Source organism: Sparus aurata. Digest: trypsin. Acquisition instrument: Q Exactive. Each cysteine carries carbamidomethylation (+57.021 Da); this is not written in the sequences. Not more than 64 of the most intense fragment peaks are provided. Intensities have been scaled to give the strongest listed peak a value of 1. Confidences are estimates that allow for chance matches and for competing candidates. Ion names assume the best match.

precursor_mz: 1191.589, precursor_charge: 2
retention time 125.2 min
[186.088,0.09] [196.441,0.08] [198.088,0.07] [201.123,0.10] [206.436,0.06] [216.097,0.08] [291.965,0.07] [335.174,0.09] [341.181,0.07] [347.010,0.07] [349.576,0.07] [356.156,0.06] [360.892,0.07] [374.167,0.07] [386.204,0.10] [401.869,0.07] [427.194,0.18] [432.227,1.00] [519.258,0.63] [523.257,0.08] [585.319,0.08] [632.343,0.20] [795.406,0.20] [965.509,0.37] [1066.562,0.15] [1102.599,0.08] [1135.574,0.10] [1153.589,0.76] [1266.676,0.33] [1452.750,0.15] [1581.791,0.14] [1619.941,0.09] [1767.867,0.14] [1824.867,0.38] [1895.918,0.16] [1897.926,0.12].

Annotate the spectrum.
335.174 -> y3 +GMK | 432.227 -> y4 +P | 519.258 -> y5 +S | 632.343 -> y6 +L | 795.406 -> y7 +Y | 965.509 -> y9 +GL | 1066.562 -> y10 +T | 1153.589 -> y11 +S | 1266.676 -> y12 +I | 1452.750 -> y13 +W | 1581.791 -> y14 +E | 1767.867 -> y16 +GE | 1824.867 -> y17 +G | 1895.918 -> y18 +A | 201.123 -> b2 +IS | 386.204 -> b4 +AN | 1135.574 -> y11-H2O | 186.088 -> internal-AN | 198.088 -> internal-NT-H2O | 216.097 -> internal-NT | 374.167 -> internal-SANT

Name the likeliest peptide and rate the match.
ISANTAGGEEWISTGLYLSPGMK (0.99)

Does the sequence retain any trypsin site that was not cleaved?
It has none.

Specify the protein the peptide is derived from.
Si:ch211-210b2.2 (LOC115569421, A0A671TIB5), residues 539 to 561.

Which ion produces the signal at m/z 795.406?
mz=795.406; ion=y7; description=the last 7 residues (YLSPGMK), charge 1+